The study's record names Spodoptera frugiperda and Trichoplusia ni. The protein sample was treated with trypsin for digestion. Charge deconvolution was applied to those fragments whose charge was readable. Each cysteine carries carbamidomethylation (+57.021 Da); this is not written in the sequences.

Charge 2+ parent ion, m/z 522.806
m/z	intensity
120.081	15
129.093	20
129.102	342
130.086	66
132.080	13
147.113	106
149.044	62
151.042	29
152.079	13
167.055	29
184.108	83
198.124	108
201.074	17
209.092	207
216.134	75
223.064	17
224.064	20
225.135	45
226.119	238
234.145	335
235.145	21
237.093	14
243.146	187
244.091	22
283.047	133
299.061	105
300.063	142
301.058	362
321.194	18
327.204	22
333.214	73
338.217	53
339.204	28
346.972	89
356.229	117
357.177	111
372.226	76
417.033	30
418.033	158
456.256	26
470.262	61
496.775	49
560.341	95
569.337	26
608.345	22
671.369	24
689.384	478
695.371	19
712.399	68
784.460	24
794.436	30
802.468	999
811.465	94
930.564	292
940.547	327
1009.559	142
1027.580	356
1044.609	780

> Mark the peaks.
m/z 147.113: y1
m/z 234.145: y2
m/z 333.214: y3
m/z 560.341: y5
m/z 689.384: y6
m/z 802.468: y7
m/z 930.564: y8
m/z 243.146: b2
m/z 356.229: b3
m/z 712.399: b6
m/z 811.465: b7
m/z 129.102: y1-H2O
m/z 130.086: y1-NH3
m/z 216.134: y2-H2O
m/z 671.369: y6-H2O
m/z 784.460: y7-H2O
m/z 225.135: b2-H2O
m/z 226.119: b2-NH3
m/z 338.217: b3-H2O
m/z 339.204: b3-NH3
m/z 695.371: b6-NH3
m/z 794.436: b7-NH3
m/z 1044.609: precursor
m/z 244.091: int EN
m/z 327.204: int NLV
m/z 357.177: int LEN
m/z 470.262: int LENL

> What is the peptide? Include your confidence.
NKLENLVSK (0.99)

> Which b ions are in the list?
b2, b3, b6 and b7.

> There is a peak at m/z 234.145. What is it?
m/z 234.145 is identified as y2, representing the last 2 residues (SK), charge 1+.

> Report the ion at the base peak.
The signal at m/z 802.468 is annotated y7: the last 7 residues (LENLVSK), charge 1+.